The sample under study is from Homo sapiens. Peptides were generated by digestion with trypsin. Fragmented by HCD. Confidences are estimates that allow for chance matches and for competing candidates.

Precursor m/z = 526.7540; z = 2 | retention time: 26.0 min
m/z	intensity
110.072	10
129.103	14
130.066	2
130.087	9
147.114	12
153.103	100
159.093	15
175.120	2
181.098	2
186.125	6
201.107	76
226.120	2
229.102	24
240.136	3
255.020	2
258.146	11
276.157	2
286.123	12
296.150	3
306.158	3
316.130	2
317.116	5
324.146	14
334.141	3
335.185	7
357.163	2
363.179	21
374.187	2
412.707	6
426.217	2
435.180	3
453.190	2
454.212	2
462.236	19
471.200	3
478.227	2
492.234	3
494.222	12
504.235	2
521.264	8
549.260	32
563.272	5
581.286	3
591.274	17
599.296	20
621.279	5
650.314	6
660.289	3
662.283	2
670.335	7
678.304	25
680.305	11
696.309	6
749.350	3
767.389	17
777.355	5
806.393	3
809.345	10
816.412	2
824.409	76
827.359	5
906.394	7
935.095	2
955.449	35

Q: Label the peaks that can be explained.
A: {"y1+ +K": 147.114, "y2+ +E": 276.157, "y3+ +W": 462.236, "y4+ +H": 599.296, "y5+ +A": 670.335, "y6+ +P": 767.389, "y7+ +G": 824.409, "y7++": 412.707, "y8+ +M": 955.449, "y8++": 478.227, "b2+ +PM": 229.102, "b3+ +G": 286.123, "b5+ +PA": 454.212, "b6+ +H": 591.274, "b7+ +W": 777.355, "b8+ +E": 906.394, "y1-H2O+": 129.103, "y1-NH3+": 130.087, "y2-H2O+": 258.146, "y4-H2O+": 581.286, "y7-H2O+": 806.393, "a2+": 201.107, "a5+": 426.217, "int. GPA": 226.120, "int. HW-CO": 296.150, "int. PAH": 306.158, "int. WE": 316.130, "int. HW": 324.146, "int. MGPA": 357.163, "int. GPAH": 363.179, "int. HWE-H2O": 435.180, "int. HWE": 453.190, "int. PAHW": 492.234, "int. PAHWE": 621.279, "imm. H": 110.072, "imm. W": 159.093}

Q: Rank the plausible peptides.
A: PMGPAHWEK - near certain, 99%

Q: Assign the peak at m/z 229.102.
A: The peak at m/z 229.102 belongs to b2+, i.e. the first 2 residues (PM), charge 1+.

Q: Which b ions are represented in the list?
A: b2, b3, b5, b6, b7 and b8.

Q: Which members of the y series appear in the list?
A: y1, y2, y3, y4, y5, y6, y7 and y8.